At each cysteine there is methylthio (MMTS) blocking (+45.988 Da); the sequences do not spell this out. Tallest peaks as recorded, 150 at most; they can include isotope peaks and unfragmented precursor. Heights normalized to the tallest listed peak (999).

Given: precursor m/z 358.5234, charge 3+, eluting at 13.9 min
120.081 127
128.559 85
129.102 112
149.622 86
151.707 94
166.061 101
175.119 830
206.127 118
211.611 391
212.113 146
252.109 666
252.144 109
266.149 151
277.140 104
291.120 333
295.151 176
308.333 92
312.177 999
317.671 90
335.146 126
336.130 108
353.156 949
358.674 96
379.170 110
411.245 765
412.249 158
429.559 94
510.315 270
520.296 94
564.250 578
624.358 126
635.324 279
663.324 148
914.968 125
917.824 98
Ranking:
1) HNTPNVVHR (prob. 0.99)
Modified residues: none
Elemental formula: C45H72N18O13
Theoretical neutral mass: 1072.5526 Da
Peptide ends: one end was not made by the enzyme
Fragment assignments: 175.119 y1, 206.127 y3(2+), 252.109 b2, 295.151 y2-17, 312.177 y2, 335.146 b3-18, 336.130 b3-17, 353.156 b3, 411.245 y3, 412.249 y3 isotope, 510.315 y4, 564.250 b5, 624.358 y5, 635.324 a6, 663.324 b6

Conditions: Source organism: Marchantia polymorpha. The enzyme used for digestion was trypsin. Run on Orbitrap Exploris 480, fragmented with HCD.